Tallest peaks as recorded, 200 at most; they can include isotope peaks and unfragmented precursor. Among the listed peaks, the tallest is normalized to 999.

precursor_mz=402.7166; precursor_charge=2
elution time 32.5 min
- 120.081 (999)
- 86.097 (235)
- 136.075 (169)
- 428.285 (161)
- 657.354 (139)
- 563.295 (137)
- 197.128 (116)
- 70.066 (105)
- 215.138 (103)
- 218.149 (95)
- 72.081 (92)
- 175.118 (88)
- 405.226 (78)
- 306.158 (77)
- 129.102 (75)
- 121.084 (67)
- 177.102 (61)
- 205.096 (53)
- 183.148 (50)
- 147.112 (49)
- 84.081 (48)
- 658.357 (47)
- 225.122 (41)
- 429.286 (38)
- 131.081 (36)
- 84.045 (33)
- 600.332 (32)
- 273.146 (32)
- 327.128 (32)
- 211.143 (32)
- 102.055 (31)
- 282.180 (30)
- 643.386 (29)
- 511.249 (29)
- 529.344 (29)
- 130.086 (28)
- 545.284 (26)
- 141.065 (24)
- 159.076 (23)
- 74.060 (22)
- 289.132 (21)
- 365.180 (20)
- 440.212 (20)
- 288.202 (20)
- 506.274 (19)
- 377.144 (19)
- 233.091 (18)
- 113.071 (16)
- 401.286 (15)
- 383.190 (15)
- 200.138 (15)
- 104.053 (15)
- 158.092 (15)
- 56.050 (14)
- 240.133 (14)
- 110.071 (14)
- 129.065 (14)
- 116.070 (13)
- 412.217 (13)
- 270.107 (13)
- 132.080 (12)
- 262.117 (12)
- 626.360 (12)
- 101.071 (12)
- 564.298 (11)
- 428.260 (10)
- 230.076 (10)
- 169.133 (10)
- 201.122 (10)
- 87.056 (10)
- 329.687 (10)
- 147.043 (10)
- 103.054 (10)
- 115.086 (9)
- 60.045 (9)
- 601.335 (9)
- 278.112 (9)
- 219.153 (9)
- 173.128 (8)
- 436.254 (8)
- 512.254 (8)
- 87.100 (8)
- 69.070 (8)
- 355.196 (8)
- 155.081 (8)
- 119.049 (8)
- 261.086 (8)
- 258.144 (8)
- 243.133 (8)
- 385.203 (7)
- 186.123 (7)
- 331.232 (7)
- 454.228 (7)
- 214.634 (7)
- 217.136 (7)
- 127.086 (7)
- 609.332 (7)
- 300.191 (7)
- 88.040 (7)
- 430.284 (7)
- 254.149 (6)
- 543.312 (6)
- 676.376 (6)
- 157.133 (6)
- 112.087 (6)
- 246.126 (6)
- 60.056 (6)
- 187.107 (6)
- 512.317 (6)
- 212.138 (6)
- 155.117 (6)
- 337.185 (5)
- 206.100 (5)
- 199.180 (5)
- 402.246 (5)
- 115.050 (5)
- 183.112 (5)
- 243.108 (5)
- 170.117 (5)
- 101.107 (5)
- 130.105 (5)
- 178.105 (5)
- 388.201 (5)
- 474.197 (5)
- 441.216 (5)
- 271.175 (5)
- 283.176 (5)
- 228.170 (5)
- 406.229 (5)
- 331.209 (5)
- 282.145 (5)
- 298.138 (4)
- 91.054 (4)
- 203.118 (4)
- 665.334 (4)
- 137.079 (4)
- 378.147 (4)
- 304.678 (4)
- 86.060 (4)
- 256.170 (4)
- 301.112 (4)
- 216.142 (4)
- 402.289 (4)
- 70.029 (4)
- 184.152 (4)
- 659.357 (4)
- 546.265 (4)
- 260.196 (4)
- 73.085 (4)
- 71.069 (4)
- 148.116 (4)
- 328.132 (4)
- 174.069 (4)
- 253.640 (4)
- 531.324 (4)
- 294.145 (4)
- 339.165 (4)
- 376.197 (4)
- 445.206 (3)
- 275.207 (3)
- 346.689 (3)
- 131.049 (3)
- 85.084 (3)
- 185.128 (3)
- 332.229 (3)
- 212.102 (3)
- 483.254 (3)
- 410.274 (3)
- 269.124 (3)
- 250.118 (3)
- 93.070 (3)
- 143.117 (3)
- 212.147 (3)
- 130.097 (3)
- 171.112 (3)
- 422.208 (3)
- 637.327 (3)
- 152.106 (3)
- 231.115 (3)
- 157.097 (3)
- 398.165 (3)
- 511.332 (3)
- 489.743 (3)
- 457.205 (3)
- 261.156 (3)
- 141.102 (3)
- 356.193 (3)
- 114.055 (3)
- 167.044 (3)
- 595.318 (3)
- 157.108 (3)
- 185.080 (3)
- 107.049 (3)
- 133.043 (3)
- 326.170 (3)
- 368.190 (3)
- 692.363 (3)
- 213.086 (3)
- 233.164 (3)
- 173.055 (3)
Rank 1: FGGDPIAK
Estimated confidence: very high, 99%
Runners-up: none found
Formula: C37H57N9O11; Explained intensity: 56%; Bond coverage: 7 of 7; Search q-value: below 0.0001; From protein: Filamin B (FLNB, A0A671XTP3); Protein positions: 932-939; Order not shown by the fragments: none
Labelled peaks: imm(P) 70.066; imm(P) M+1 71.069; imm(K-NH3) 84.081; imm(K-NH3) M+1 85.084; imm(L/I) 86.097; int GG-CO 87.056; imm(L/I) M+1 87.100; imm(D) 88.040; imm(K) 101.107; int GG 115.050; imm(F) 120.081; imm(F) M+1 121.084; y1-H2O 129.102; y1-NH3 130.086; y1-H2O M+1 130.105; y1 147.112; y1 M+1 148.116; int IA-CO 157.133; int GD 173.055; a2 177.102; a2 M+1 178.105; int PI-CO 183.148; int PI-CO M+1 184.152; int IA 185.128; y2-H2O 200.138; y2-NH3 201.122; b2 205.096; b2 M+1 206.100; int PI 211.143; int PI M+1 212.147; int DP 213.086; y2 218.149; y2 M+1 219.153; int GGD 230.076; b3 262.117; int GDP 270.107; int PIA 282.180; int DPI 326.170; int GGDP 327.128; int GGDP M+1 328.132; y3 331.232; b4 377.144; b4 M+1 378.147; int GDPI 383.190; y4-H2O 410.274; y4 428.285; y4 M+1 429.286; b5 474.197; y5 543.312; y6 600.332; y6 M+1 601.335; y7 657.354; y7 M+1 658.357; y7 M+2 659.357

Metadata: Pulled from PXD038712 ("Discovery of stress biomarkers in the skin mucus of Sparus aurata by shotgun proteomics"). In terms of species, the sample is from Sparus aurata. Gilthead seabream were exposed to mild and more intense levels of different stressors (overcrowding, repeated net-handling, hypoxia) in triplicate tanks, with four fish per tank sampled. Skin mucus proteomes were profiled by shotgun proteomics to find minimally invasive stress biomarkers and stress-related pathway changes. Sample conditions: material: skin mucus; treatment: hypoxia. The protease here was trypsin. Data were collected on Q Exactive.